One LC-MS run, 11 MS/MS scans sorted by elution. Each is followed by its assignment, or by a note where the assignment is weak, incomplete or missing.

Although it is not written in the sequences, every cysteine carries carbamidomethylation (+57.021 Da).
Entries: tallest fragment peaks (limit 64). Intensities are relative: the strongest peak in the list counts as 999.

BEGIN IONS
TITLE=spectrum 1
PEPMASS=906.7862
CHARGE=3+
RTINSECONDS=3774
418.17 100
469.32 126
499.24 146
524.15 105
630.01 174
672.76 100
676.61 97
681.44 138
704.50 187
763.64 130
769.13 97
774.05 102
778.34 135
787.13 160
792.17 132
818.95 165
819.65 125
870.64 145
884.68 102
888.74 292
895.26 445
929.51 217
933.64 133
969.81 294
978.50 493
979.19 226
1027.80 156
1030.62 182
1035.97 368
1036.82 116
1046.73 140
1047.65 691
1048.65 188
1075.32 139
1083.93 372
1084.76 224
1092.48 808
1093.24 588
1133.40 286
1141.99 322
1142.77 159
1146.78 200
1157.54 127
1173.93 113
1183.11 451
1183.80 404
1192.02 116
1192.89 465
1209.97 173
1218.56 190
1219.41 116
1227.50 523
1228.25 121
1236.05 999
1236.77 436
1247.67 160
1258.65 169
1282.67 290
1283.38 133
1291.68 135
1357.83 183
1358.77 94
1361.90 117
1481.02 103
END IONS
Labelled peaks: {"469.32": "y4", "704.50": "y6 +VK[Label:13C(6)15N(2)]", "819.65": "y7 +D", "933.64": "y8 +N", "1047.65": "y9 +N", "1146.78": "y10 +V", "1247.67": "y11 +T", "1361.90": "y12 +N", "681.44": "y12++", "895.26": "y16++", "978.50": "y17++ +R[Label:13C(6)15N(4)]", "1035.97": "y18++ +D", "1092.48": "y19++ +I", "1141.99": "y20++ +V", "1192.89": "y21++ +T", "1236.05": "y22++ +S", "929.51": "b8", "1157.54": "b10 +PM", "1258.65": "b11 +T", "630.01": "b11++", "1357.83": "b12 +V", "787.13": "b14++ +NT", "1183.11": "b21++", "1218.56": "b22++ +A", "1282.67": "b23++ +Q", "1030.62": "y9-NH3", "418.17": "b4-H2O", "884.68": "b16-H2O++", "1048.65": "y9 isotope", "1358.77": "b12 isotope"}
Peptide call: SCSTVIDR[Label:13C(6)15N(4)]PMTVNTVNNDVK[Label:13C(6)15N(2)]DAQK[Label:13C(6)15N(2)], very high

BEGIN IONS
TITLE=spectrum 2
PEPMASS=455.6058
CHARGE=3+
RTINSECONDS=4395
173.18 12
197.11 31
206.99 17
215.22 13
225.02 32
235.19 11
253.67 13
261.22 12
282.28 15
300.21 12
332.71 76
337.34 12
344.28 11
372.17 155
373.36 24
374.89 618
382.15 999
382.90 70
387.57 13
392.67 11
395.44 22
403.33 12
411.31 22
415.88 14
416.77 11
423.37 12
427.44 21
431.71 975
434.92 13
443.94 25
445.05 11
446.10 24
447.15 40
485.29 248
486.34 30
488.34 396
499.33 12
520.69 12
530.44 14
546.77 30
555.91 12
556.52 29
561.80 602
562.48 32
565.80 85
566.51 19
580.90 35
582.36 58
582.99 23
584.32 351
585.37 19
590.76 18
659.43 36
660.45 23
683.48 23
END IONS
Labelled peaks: {"332.71": "y6++", "382.15": "y7++ +V", "431.71": "y8++ +V", "561.80": "y10++ +FL", "374.89": "y10+++", "372.17": "b3-H2O", "485.29": "b4-H2O", "584.32": "b5-H2O", "683.48": "b6-H2O", "488.34": "y9++ or y4-H2O", "373.36": "b3-H2O isotope", "486.34": "b4-H2O isotope", "585.37": "b5-H2O isotope"}
Peptide call: EIFLVVTGANK[Label:13C(6)15N(2)]R[Label:13C(6)15N(4)], low; alternatively EIFIVVTGANK[Label:13C(6)15N(2)]R[Label:13C(6)15N(4)], low

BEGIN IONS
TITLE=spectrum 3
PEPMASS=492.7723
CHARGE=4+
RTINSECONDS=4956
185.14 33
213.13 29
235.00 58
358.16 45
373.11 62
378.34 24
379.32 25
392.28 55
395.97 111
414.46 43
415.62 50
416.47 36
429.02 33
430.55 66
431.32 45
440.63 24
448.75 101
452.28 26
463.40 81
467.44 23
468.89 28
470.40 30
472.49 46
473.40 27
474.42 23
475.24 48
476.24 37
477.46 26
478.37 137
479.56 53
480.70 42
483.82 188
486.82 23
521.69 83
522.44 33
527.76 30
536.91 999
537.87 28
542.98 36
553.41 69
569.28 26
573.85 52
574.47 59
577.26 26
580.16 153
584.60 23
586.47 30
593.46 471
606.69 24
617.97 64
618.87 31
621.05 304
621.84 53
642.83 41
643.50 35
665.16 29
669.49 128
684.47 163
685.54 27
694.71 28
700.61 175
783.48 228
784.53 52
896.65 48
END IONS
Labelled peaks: {"379.32": "y3 +HSK[Label:13C(6)15N(2)]", "536.91": "y10++", "593.46": "y11++ +L", "395.97": "y11+++", "700.61": "y13++ +DV", "213.13": "b2 +LV", "470.40": "b5 +EAG", "569.28": "b6 +V", "684.47": "b7 +D", "783.48": "b8 +V", "896.65": "b9 +L", "448.75": "b9++", "478.37": "y9-H2O++", "580.16": "y17-H2O+++", "452.28": "b5-H2O", "185.14": "a2", "685.54": "b7 isotope", "784.53": "b8 isotope"}
Peptide call: LVEAGVDVLVIDTAHGHSK[Label:13C(6)15N(2)], very high

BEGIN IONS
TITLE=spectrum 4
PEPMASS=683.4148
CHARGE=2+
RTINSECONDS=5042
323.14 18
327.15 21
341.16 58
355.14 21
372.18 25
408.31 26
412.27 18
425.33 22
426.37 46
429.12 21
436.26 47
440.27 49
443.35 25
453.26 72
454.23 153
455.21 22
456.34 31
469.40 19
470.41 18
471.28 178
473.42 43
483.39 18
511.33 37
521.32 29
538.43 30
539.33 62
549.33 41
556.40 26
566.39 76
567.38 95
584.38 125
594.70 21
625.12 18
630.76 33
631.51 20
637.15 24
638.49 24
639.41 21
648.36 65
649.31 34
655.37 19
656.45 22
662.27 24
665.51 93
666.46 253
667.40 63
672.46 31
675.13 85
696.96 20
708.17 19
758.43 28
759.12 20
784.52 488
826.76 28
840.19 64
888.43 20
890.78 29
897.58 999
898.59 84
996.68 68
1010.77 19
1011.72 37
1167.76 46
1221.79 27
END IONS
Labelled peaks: -
Peptide call: no reliable match

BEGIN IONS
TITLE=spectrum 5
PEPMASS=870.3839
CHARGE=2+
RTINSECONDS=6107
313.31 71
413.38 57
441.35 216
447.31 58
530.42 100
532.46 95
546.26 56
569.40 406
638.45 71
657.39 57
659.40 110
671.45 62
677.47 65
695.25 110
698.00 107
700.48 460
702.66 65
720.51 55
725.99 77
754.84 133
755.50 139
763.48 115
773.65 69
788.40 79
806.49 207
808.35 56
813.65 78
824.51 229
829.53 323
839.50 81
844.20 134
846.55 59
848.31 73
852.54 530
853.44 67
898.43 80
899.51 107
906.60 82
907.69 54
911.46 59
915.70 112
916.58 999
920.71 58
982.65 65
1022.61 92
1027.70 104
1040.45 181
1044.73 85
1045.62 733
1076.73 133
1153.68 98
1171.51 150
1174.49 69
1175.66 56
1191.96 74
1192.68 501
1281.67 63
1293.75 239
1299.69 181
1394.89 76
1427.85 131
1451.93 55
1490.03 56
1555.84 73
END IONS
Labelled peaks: {"313.31": "y2 +QR[Label:13C(6)15N(4)]", "441.35": "y3 +Q", "569.40": "y4 +Q", "700.48": "y5 +M", "829.53": "y6 +E", "916.58": "y7 +S", "1045.62": "y8 +E", "1192.68": "y9 +F", "1293.75": "y10 +T", "1394.89": "y11 +T", "698.00": "y11++", "763.48": "y12++ +M", "447.31": "b4", "824.51": "b7 +TFE", "911.46": "b8 +S", "1040.45": "b9 +E", "1171.51": "b10 +M", "1299.69": "b11 +Q", "1427.85": "b12 +Q", "1555.84": "b13 +Q", "899.51": "y7-NH3", "638.45": "y10-H2O++", "530.42": "b5-H2O", "677.47": "b6-H2O", "806.49": "b7-H2O", "1022.61": "b9-H2O", "1153.68": "b10-H2O", "1281.67": "b11-H2O"}
Peptide call: VDMTTFESEMQQQR[Label:13C(6)15N(4)], very high

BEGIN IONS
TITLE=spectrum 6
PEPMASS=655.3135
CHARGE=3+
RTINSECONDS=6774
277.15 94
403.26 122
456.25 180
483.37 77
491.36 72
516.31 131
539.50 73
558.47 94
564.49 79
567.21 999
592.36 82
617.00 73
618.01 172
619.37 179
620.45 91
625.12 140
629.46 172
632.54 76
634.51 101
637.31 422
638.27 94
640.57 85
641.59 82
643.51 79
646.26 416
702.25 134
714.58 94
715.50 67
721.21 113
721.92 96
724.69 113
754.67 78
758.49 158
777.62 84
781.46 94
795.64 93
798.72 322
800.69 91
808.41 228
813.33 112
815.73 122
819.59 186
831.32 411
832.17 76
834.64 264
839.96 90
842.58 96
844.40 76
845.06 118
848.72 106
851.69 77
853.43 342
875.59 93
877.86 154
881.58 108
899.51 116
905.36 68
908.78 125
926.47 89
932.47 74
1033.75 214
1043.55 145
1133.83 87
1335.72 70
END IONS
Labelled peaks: {"403.26": "y3 +TFK[Label:13C(6)15N(2)]", "516.31": "y4 +I", "629.46": "y5 +L", "758.49": "y6 +E", "567.21": "y9++ +PDY", "875.59": "y14++", "702.25": "b6", "831.32": "b7 +E", "1043.55": "b9 +PD", "1335.72": "b11 +YE", "724.69": "b12++ +L", "781.46": "b13++ +I", "905.36": "b15++ +TF", "558.47": "y9-H2O++", "813.33": "b7-H2O", "832.17": "b7 isotope"}
Peptide call: LTEDQDEPDYELITFK[Label:13C(6)15N(2)], very high

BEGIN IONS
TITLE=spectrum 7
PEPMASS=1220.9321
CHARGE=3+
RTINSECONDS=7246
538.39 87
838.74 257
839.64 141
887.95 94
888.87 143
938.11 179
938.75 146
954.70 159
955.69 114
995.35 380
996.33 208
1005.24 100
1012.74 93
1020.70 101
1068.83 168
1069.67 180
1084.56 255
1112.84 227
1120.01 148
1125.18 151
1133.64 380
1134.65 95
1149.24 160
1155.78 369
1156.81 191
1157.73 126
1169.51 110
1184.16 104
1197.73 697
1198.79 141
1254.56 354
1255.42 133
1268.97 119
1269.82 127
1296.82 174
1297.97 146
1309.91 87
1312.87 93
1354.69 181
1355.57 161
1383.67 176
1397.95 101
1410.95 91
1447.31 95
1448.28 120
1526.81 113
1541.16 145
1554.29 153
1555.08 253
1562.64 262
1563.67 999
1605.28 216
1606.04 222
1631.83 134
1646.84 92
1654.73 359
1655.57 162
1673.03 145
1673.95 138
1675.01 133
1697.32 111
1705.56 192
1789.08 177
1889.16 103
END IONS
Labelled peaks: {"954.70": "y8", "1155.78": "y10 +SN", "1673.03": "y14", "1562.64": "y27++", "538.39": "b5", "1020.70": "b10", "887.95": "b16++", "995.35": "b18++ +VD", "838.74": "y21+++ or b15++", "1068.83": "b19++ or y9", "955.69": "y8 isotope", "1156.81": "y10 isotope", "1673.95": "y14 isotope"}
Peptide call: SIEAHPNATVQFNHEVVDFEQLSNGQWEVTVK[Label:13C(6)15N(2)], high

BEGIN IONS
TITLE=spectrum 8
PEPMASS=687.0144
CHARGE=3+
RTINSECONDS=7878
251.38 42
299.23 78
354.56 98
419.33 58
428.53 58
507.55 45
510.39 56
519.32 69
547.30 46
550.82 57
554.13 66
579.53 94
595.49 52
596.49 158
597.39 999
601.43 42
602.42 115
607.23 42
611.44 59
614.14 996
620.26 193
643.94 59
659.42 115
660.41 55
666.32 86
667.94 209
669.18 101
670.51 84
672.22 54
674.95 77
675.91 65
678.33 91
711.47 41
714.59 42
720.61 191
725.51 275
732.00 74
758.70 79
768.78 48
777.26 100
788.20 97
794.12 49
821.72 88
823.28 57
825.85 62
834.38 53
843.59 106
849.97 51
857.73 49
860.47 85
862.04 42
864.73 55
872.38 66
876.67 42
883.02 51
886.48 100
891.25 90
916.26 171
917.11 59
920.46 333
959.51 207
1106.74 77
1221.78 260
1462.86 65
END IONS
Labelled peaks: {"597.39": "y5", "299.23": "y5++", "725.51": "y6 +Q", "550.82": "y9++ +FDI", "672.22": "y11++ +EL", "720.61": "y12++ +P", "519.32": "b4", "620.26": "b5 +T", "959.51": "b8 +PEL", "1106.74": "b9 +F", "1221.78": "b10 +D", "611.44": "b10++", "667.94": "b11++ +I", "1462.86": "b12 +Q", "732.00": "b12++", "711.47": "y12-H2O++", "891.25": "y15-H2O++", "602.42": "b5-H2O or b10-H2O++"}
Peptide call: FIEETPELFDIQPSLDR[Label:13C(6)15N(4)], very high

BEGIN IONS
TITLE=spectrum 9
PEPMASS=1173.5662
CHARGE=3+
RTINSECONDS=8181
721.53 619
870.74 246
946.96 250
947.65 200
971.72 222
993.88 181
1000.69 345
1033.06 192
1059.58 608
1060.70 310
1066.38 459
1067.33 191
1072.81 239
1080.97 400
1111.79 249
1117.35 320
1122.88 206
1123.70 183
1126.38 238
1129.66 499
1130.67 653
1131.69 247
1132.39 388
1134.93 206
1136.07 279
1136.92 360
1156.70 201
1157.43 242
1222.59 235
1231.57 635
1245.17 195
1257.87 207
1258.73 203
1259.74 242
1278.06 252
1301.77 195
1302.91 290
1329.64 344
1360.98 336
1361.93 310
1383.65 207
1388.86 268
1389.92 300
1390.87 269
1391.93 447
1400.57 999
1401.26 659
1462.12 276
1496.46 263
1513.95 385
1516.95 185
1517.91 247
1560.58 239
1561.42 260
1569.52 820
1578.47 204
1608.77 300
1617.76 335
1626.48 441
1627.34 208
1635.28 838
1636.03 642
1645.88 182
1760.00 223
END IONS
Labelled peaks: {"1000.69": "y8", "1129.66": "y9 +E", "1257.87": "y10 +Q", "1388.86": "y11 +M", "1516.95": "y12 +Q", "1136.92": "y19++", "1635.28": "y29++", "721.53": "b6", "1059.58": "b10", "1360.98": "b13 +GML", "1066.38": "b20++", "1122.88": "b21-H2O++", "1060.70": "b10 isotope", "1258.73": "y10 isotope", "1361.93": "b13 isotope"}
Peptide call: IK[Label:13C(6)15N(2)]VEQDPGALGMLGTNQNQQMQEMMNQLMPK[Label:13C(6)15N(2)], high

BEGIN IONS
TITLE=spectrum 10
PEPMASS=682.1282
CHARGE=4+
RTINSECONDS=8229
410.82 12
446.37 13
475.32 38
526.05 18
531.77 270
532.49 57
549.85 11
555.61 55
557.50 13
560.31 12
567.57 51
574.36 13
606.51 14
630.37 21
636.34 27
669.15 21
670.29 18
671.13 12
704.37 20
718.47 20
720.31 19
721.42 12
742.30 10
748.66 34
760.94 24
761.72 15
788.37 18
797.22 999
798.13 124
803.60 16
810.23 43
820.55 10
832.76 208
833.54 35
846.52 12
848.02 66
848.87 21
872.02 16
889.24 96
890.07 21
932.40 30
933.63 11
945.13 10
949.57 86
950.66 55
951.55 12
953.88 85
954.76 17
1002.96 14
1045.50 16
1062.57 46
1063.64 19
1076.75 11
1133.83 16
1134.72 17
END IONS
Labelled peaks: {"748.66": "y14++", "797.22": "y15++ +P", "832.76": "y16++ +A", "555.61": "y16+++", "889.24": "y17++ +I", "953.88": "y18++ +E", "669.15": "y19+++ +V", "760.94": "y22+++ +GAF", "848.02": "y24+++ +NF", "949.57": "b9", "1062.57": "b10 +I", "704.37": "b7-NH3", "932.40": "b9-NH3", "531.77": "y15+++ or b10++", "950.66": "b9 isotope", "1063.64": "b10 isotope"}
Peptide call: LANFGAFVEIAPGVQGLVHISEIAHK[Label:13C(6)15N(2)], very high

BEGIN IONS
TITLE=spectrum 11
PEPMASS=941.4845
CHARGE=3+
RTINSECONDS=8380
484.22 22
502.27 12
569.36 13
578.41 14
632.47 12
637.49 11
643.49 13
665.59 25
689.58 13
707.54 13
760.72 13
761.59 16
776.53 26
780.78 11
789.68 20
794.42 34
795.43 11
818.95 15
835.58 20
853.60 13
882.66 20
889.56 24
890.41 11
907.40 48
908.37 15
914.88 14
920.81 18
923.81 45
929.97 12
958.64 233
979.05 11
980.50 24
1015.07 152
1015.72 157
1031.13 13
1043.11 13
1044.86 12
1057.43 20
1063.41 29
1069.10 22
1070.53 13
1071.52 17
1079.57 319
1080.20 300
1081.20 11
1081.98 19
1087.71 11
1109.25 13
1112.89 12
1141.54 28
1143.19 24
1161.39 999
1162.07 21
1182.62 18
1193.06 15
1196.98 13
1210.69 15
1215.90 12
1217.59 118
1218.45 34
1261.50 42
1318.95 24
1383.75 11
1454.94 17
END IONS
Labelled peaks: {"958.64": "y16++", "1015.07": "y17++ +I", "1079.57": "y18++ +E", "1161.39": "y19++ +Y", "1261.50": "y21++ +SL", "1318.95": "y22++ +D", "665.59": "b6", "794.42": "b7 +E", "907.40": "b8 +I", "484.22": "b5-H2O", "776.53": "b7-H2O", "889.56": "b8-H2O", "1217.59": "y20++ or a11", "795.43": "b7 isotope", "890.41": "b8-H2O isotope", "908.37": "b8 isotope"}
Peptide call: DADSLYEIPLQLSQQNMDDIVIK[Label:13C(6)15N(2)]R[Label:13C(6)15N(4)], high

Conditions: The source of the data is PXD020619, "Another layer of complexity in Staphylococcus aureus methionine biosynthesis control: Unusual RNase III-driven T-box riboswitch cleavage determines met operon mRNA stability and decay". Taxonomy: Staphylococcus aureus subsp. aureus str. Newman. The enzyme used for digestion was trypsin. Fragmentation was carried out by CID. Fragment masses are of low resolution, good to about 0.5 m/z.